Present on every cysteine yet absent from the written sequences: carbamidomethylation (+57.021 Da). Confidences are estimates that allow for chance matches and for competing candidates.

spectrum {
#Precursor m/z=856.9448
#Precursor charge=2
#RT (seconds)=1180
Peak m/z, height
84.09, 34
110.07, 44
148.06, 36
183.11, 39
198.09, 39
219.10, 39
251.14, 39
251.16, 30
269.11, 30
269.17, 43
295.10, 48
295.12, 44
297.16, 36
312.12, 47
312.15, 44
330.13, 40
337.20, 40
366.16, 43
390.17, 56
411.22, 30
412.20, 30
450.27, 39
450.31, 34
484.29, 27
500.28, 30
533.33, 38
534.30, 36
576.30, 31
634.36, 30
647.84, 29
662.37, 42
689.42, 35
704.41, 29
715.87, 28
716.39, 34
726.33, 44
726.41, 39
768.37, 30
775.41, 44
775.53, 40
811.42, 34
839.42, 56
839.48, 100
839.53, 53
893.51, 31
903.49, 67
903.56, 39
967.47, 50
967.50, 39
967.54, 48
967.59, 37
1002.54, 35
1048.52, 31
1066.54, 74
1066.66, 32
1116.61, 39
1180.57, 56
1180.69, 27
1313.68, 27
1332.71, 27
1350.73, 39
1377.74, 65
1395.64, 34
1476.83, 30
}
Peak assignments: 148.06 y1 +E | 219.10 y2 +A | 533.33 y6 | 1116.61 y11 | 337.20 b3 +KAH | 450.27 b4 +L | 726.33 b6 +M[+15.9949]E | 839.48 b7 +I | 967.47 b8 +Q | 484.29 b8++ | 1066.54 b9 +V | 1180.57 b10 +N | 647.84 b12++ +GG | 1395.64 b13 +T | 183.11 b2-NH3 | 1048.52 b9-H2O | 110.07 Imm-H
Sequence: KAHLM[+15.9949]EIQVNGGTVAE
Estimated confidence: 0.99
Modified residues: oxidation on M5
Precursor mass error: +10.9 ppm
Intensity explained: 30%
Cleavages seen: 12 of 15
Measured neutral mass: 1711.875 Da
Peptide ends: one end was not made by the enzyme
Order taken from the database: K1-H3

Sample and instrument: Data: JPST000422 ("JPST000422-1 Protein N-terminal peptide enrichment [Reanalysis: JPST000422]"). Recorded for this sample: run type: fraction series; organism: Homo sapiens; strain: HEK293T; material: cells; extract: TrypN digest, SCX salt gradient fractionation; fraction: SCX fraction 34. The enzyme used for digestion was trypsin. MS instrument: Orbitrap Fusion Lumos. Expect fragment mass errors of up to 0.5 m/z.